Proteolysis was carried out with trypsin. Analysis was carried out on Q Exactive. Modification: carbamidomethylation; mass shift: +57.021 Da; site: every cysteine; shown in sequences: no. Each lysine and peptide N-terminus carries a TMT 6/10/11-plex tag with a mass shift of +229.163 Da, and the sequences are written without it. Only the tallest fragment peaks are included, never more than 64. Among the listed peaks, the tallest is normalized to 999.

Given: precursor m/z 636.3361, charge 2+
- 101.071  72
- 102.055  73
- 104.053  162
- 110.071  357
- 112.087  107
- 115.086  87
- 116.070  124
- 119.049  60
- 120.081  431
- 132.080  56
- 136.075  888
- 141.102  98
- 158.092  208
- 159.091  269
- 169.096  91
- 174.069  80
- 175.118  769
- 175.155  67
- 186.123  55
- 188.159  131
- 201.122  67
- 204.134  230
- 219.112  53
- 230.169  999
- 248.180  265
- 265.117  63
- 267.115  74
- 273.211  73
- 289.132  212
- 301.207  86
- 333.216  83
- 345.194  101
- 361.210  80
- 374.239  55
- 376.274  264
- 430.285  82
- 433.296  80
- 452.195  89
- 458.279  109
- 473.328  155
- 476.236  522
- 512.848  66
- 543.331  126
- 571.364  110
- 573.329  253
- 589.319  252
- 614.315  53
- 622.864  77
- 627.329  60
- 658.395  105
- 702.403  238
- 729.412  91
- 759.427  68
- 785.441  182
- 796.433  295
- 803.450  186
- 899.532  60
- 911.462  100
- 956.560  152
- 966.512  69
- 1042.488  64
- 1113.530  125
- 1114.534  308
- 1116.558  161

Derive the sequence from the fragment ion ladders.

The precursor's neutral mass is 1270.658 Da, given m/z 636.3361 and charge 2+.

The y ladder begins at 19.018 (water plus a proton) and is read from the C-terminus:
y1 175.118: +156.100 = R
y ion 796.433: +621.315 = a gap, left open
y ion 911.462: +115.029 = D
Gap between the last y ion and the whole peptide (MH+): 360.20 = M with the terminal +229.16

b-ion ladder, read starting at the N-terminus, from a single proton (1.007):
b1 361.210: +360.203 = M with the terminal +229.16
b2 476.236: +115.026 = D
b3 589.319: +113.083 = L/I
b4 702.403: +113.084 = L/I
b5 803.450: +101.047 = T
b6 966.512: +163.062 = Y
Final b -> MH+ less water: 287.14 = a mass that would fit M + R, or T + W

Joining the ladders at b 966.512 and y 175.118: 131.04 = M

Assigned peptide MDILTYMR, theoretical mass 1270.662 Da. The ladders do not distinguish L from I.

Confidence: 0.99
Matched peaks: 175.118 is y1+ | 796.433 is y6+ | 911.462 is y7+ | 361.210 is b1+ | 476.236 is b2+ | 589.319 is b3+ | 702.403 is b4+ | 803.450 is b5+ | 966.512 is b6+ | 158.092 is y1-NH3+ | 289.132 is y2-NH3+ | 452.195 is y3-NH3+ | 785.441 is b5-H2O+ | 333.216 is a1+ | 627.329 is precursor-H2O++ | 104.053 is immonium M | 112.087 is immonium R-NH3 | 136.075 is immonium Y | 230.169 is tag ion